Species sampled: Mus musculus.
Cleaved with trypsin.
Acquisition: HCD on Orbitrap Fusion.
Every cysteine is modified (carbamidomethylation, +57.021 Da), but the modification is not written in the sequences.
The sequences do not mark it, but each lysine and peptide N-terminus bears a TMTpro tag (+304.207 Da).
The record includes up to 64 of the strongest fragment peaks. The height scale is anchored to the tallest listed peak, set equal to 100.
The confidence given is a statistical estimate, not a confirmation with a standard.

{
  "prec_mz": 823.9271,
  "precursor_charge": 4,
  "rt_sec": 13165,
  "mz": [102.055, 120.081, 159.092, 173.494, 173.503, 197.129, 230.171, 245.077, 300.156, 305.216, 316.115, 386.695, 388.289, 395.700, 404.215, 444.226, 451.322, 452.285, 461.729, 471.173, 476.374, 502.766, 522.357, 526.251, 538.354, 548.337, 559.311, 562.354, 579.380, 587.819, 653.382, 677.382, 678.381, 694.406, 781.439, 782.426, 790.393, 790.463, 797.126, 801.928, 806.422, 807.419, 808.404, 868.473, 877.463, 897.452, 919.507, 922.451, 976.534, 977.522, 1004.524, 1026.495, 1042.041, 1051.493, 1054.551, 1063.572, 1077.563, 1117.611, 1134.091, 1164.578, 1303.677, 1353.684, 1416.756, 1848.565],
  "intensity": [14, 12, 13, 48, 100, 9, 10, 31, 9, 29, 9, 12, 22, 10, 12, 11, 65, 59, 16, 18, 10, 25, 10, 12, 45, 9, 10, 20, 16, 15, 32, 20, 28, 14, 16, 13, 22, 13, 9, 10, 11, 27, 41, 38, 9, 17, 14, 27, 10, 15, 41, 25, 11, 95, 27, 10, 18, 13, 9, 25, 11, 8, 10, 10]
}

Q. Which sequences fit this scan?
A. FPEEDEILEKDEALEDEDSK
Conf.: 0.99

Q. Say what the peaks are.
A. y1 = 451.322 | y2 = 538.354 | y3 = 653.382 | y4 = 782.426 | y5 = 897.452 | y6 = 1026.495 | b1 = 452.285 | b3 = 678.381 | b4 = 807.419 | b5 = 922.451 | b6 = 1051.493 | b7 = 1164.578 | b11++ = 977.522 | b12++ = 1042.041 | b13++ = 1077.563 | int(DEA) = 316.115 | int(PEED) = 471.173 | int(EKD) = 677.382 | int(LEKD) = 790.463 | int(EKDE) = 806.422 | immonium E = 102.055 | immonium F = 120.081 | cleaved tag = 305.216
Looks chimeric with: AEDTSPVIGELWSSDQK, 3+, precursor 824.10. Ions: y2 = 579.380 | y3 = 694.406 | y4 = 781.439 | b5 = 808.404 | y5 = 868.473 | b7 = 1004.524 | y6 = 1054.551 | b8 = 1117.611 | b10 = 1303.677 | b11 = 1416.756